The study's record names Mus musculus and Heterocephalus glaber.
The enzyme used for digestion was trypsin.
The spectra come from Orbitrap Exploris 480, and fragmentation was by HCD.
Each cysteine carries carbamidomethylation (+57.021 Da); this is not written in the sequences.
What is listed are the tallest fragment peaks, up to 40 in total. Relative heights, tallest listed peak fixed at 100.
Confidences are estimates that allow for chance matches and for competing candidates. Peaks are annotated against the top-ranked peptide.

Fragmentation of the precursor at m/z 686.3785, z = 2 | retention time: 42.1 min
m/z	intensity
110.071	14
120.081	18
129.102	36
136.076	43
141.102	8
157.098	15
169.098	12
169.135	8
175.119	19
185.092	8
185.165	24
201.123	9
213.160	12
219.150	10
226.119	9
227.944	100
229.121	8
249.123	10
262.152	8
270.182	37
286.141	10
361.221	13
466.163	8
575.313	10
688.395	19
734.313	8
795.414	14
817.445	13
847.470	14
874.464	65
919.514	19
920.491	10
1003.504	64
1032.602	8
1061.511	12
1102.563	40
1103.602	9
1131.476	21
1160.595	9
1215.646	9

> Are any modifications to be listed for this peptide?
No, there is none to report.

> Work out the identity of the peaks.
y1 +R = 175.119, y2 +S = 262.152, y3 +V = 361.221, y5 +VD = 575.313, y6 +L = 688.395, y7 +E = 817.445, y8 +G = 874.464, y9 +E = 1003.504, y10 +V = 1102.563, y11 +L = 1215.646, b2 +GV = 157.098, b3 +L = 270.182, a2 = 129.102, int(VL-CO) = 185.165, int(VL) = 213.160, int(VEG) = 286.141

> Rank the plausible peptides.
1. GVLVEGELVDVSR (99%)

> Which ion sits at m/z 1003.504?
Peak at m/z 1003.504, assigned y9: the last 9 residues (EGELVDVSR), charge 1+.